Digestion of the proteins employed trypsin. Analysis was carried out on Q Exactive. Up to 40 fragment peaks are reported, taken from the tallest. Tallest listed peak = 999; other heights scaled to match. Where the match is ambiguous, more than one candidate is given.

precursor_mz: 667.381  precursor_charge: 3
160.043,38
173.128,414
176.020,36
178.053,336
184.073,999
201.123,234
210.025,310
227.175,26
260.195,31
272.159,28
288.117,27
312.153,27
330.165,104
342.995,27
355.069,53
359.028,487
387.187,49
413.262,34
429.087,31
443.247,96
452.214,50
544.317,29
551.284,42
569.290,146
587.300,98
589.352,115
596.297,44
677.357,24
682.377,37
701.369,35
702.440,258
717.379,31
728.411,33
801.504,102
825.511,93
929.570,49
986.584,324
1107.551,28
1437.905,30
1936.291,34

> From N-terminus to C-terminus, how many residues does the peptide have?
Its length is 20 residues.

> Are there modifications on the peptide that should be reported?
No, none to report.

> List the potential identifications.
SLADTVINSIGGAVLSELIK - firm

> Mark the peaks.
- 260.195: y2
- 589.352: y5
- 702.440: y6
- 801.504: y7
- 929.570: y9
- 986.584: y10
- 201.123: b2
- 272.159: b3
- 387.187: b4
- 587.300: b6
- 569.290: b6-H2O
- 682.377: b7-H2O
- 173.128: a2
- 288.117: ADT internal
- 312.153: LSE-H2O internal
- 330.165: LSE internal
- 443.247: LSEL internal

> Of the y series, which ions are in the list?
y2, y5, y6, y7, y9 and y10.

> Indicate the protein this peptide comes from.
Complement C3 (LOC106569365, A0A1S3LZ12), residues 970 to 989.

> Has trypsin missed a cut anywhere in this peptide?
Zero missed sites.